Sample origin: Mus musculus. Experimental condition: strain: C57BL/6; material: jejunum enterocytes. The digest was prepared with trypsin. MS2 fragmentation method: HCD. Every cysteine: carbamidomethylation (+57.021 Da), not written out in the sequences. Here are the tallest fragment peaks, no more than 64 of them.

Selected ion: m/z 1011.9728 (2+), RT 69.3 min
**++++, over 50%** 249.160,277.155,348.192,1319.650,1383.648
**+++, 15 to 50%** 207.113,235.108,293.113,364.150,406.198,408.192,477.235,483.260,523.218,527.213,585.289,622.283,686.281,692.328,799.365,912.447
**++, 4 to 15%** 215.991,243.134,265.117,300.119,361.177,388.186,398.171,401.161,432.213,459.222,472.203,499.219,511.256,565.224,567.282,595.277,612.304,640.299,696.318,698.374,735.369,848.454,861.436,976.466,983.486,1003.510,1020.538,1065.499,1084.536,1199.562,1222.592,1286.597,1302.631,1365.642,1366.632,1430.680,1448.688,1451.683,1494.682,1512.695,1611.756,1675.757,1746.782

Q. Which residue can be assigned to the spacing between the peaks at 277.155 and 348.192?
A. The residue mass of alanine (A) is 71.037, which matches the gap of 71.037.

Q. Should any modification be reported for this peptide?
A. Yes. To report: oxidation on M16.

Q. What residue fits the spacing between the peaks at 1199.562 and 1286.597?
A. That is a gap of 87.035, so it matches serine (S) (residue mass 87.032).

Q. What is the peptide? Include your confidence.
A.
- LYAYEPSDTALLYDNM(+15.99)K, probability 99%

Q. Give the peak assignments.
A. 207.113 YA-CO internal | 235.108 YA internal | 249.160 a2 | 265.117 YE-CO internal | 277.155 b2 | 293.113 YE internal | 300.119 PSD internal | 348.192 b3 | 364.150 AYE internal | 398.171 YAY internal | 408.192 y3 | 459.222 y4-CH4SO | 472.203 PSDTA internal | 483.260 a4 | 511.256 b4 | 523.218 y4 | 527.213 YAYE internal | 585.289 PSDTAL internal | 612.304 a5 | 622.283 b5-H2O | 640.299 b5 | 686.281 y5 | 692.328 y12^2 | 735.369 y6-CH4SO | 799.365 y6 | 848.454 y7-CH4SO | 912.447 y7 | 983.486 y8 | 1020.538 y9-CH4SO | 1084.536 y9 | 1199.562 y10 | 1222.592 y11-CH4SO | 1286.597 y11 | 1319.650 b12-H2O | 1365.642 y12-H2O | 1366.632 y12-NH3 | 1383.648 y12 | 1448.688 y13-CH4SO | 1494.682 y13-H2O | 1512.695 y13 | 1611.756 y14-CH4SO | 1675.757 y14 | 1746.782 y15

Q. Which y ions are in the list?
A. y3, y4, y5, y6, y7, y8, y9, y10, y11, y12, y13, y14 and y15.

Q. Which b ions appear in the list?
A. b2, b3, b4 and b5.